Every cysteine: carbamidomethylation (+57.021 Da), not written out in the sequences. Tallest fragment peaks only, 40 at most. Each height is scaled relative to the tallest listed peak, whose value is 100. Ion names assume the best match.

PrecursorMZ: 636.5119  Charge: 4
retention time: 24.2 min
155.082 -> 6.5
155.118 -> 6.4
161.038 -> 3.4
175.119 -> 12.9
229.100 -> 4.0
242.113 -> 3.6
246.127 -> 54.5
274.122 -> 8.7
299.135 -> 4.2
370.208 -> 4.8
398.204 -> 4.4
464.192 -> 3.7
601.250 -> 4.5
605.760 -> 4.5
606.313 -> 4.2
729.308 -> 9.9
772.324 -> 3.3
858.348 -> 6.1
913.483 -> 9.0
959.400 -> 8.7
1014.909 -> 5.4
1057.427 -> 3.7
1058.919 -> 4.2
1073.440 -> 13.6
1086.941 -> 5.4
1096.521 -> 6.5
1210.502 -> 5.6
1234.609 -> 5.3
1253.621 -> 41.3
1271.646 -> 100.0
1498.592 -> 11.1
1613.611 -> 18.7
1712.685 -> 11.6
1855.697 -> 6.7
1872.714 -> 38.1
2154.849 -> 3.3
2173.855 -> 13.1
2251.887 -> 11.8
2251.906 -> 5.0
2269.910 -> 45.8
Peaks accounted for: 155.082 = internal-PG | 175.119 = y1 | 242.113 = internal-PGS | 246.127 = a2 | 274.122 = b2 | 299.135 = internal-PGSG | 398.204 = internal-PGSGV | 464.192 = y3 | 601.250 = y4 | 605.760 = y10^2+ | 729.308 = y6 | 858.348 = y7 | 959.400 = y8 | 1014.909 = y17^2+ | 1073.440 = y9 | 1086.941 = y19^2+ | 1210.502 = y10 | 1498.592 = y12 | 1613.611 = y13 | 1712.685 = y14 | 1855.697 = y15-NH3 | 1872.714 = y15 | 2154.849 = y19-H2O | 2251.906 = y20-H2O | 2269.910 = y20
Suggested sequence: CLPGSGVCVDCQHNTEGAHCER - 99%
PTMs: only the fixed ones | Mass error: -0.8 ppm | Neutral mass: 2542.018 Da | Order not shown by the fragments: C1-L2, G4-S5, G6-V7, C11-Q12, G17-A18, C20-E21

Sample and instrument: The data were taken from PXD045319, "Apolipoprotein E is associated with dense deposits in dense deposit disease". Origin (species): Homo sapiens. The sample: material: laser-microdissected glomeruli (FFPE kidney biopsy); clinical group: C3 glomerulonephritis. The enzyme used for digestion was trypsin.